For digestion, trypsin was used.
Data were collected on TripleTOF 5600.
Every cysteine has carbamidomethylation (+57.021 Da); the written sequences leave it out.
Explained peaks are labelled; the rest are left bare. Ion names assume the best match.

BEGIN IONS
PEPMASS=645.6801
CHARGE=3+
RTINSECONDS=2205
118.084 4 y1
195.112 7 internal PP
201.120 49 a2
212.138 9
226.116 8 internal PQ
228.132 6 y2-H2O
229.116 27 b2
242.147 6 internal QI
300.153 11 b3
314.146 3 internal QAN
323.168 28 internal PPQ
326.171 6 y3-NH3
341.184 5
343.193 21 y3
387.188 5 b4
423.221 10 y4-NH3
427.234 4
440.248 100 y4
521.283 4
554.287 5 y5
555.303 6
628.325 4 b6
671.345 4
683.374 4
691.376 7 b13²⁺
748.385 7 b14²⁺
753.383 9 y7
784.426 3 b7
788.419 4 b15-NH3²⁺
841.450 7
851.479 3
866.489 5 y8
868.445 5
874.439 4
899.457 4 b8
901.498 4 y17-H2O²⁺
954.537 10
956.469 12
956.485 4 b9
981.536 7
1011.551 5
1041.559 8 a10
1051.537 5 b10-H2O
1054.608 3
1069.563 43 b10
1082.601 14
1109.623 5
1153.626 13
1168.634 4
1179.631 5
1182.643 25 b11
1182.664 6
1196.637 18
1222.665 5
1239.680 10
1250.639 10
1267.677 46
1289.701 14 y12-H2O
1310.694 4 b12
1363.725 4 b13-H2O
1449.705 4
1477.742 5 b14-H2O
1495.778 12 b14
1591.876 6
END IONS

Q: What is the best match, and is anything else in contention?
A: DIASQIRDGLLQANPPQV (near certain, 99%)

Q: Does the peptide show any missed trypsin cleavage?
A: Cleavage was missed after R7, for a total of 1.

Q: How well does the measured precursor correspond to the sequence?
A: The computed m/z is 645.6813; the error is therefore -1.9 ppm.

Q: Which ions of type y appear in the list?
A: y1, y3, y4, y5, y7 and y8.